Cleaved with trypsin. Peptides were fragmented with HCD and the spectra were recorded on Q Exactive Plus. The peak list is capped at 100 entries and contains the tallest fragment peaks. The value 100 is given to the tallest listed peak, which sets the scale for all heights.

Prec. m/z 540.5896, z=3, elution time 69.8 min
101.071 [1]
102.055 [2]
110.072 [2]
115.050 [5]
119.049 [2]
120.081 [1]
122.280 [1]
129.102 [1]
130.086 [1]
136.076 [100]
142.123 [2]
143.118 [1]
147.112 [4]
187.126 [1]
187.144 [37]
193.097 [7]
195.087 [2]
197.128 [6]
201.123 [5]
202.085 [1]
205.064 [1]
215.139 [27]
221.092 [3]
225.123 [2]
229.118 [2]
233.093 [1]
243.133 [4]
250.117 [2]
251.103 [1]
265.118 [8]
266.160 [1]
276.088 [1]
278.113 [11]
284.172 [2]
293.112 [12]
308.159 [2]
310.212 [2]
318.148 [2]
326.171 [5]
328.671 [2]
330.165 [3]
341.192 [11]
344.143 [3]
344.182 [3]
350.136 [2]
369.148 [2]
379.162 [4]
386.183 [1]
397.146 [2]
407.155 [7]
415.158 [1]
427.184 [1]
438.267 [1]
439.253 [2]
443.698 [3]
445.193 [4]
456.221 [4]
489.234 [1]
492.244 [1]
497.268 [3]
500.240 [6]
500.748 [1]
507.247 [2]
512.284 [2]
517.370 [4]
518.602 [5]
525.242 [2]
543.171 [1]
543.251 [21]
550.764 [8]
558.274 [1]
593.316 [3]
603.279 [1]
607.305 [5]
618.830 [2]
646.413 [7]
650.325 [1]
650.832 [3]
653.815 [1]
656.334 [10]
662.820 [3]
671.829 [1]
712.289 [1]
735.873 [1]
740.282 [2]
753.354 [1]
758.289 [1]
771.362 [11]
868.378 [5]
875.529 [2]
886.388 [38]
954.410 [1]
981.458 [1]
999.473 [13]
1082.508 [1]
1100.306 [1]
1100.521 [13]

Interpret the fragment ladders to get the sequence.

The neutral mass of the precursor (m/z 540.5896, 3+) is 1618.747 Da.

The y series is read from the C-terminus and starts from water plus a proton (19.018):
y1 147.112: +128.094 = K
y2 284.172: +137.060 = H
y3 341.192: +57.020 = G
y4 456.221: +115.029 = D
y5 543.251: +87.030 = S
y6 656.334: +113.083 = L/I
y7 771.362: +115.028 = D
y8 886.388: +115.026 = D
y9 999.473: +113.085 = L/I
y10 1100.521: +101.048 = T
From the final y ion to the whole peptide (MH+): 519.23 = a stretch that the mass alone does not identify

b series, read from the N-terminus, beginning at a proton (1.007):
b? 115.050: +114.043 = possibly N, or G + G
b? 278.113: +163.063 = Y
b? 407.155: +129.042 = E

Given the precursor mass, the b ion at 407.155 and the y ion at 1100.521 break bonds that are 113.09 apart: L/I

Together the steps give (114.043 Da)YELTLDDLSDGHK, with each open stretch written as its mass. Any L could be I.

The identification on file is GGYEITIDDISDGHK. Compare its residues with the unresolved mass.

Gap 114.043 -> GG (114.043)
Total: 1618.747 Da calculated, 1618.747 Da from the precursor.

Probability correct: 0.99
Ions assigned: 147.11 y1 | 284.17 y2 | 341.19 y3 | 456.22 y4 | 543.25 y5 | 656.33 y6 | 328.67 y6^2 | 771.36 y7 | 386.18 y7^2 | 886.39 y8 | 443.70 y8^2 | 999.47 y9 | 500.24 y9^2 | 1100.52 y10 | 550.76 y10^2 | 607.31 y11^2 | 671.83 y12^2 | 753.35 y13^2 | 115.05 b2 | 278.11 b3 | 407.16 b4 | 129.10 y1-18 | 130.09 y1-17 | 266.16 y2-18 | 525.24 y5-18 | 868.38 y8-18 | 981.46 y9-18 | 1082.51 y10-18 | 662.82 y12-18^2 | 603.28 b6-18 | 250.12 a3 | 379.16 a4 | 187.14 int. IT-28 | 193.10 int. GY-28 | 195.09 int. GH | 197.13 int. IT-18 | 201.12 int. IS | 215.14 int. IT | 221.09 int. GY | 225.12 int. EI-18 | 229.12 int. ID | 243.13 int. EI | 265.12 int. YE-28 | 293.11 int. YE | 326.17 int. EIT-18 | 330.17 int. TID | 344.14 int. IDD | 344.18 int. EIT | 350.14 int. GYE | 397.15 int. SDGH | 445.19 int. TIDD | 507.25 int. YEIT | 102.06 E immonium | 110.07 H immonium | 136.08 Y immonium